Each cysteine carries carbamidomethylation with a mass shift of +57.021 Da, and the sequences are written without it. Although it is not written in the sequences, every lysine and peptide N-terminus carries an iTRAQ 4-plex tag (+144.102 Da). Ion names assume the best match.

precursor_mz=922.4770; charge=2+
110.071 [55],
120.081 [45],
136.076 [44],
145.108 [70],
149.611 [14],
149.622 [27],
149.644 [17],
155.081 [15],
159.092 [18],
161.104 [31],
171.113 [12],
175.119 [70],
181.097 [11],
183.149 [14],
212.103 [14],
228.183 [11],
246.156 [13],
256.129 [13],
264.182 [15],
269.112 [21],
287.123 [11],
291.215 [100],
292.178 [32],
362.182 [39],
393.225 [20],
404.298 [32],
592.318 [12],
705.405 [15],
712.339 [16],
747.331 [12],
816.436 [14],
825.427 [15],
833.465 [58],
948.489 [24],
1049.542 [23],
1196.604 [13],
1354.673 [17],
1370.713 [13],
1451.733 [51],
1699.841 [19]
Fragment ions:
- 175.12: y(1)
- 592.32: y(5)
- 705.41: y(6)
- 833.47: y(7)
- 948.49: y(8)
- 1049.54: y(9)
- 1196.60: y(10)
- 1354.67: y(12)
- 292.18: b(1)
- 393.23: b(2)
- 1451.73: b(12)
- 816.44: y(7)-17
- 264.18: a(1)
- 256.13: int(TPG)
- 120.08: imm. F
- 145.11: intact tag
Possible identities:
- FTPGTFTN(deam)QIQAAFR: 0.99
Mods: deamidation on N8; Elemental formula: C82[13C]3H126N21[15N]O24; Precursor mass error: +0.4 ppm; Matched intensity: 46%; Source protein: Small ribosomal subunit protein uS2 (Rpsa, P14206); Position in protein: 103-117; Species: Mus musculus; Observed mass: 1842.939 Da; Order not fixed by the main ion series: G4-T5, Q11-A12, A13-F14

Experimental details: Source species: Mus musculus. enzyme=trypsin. Source instrument: Q Exactive.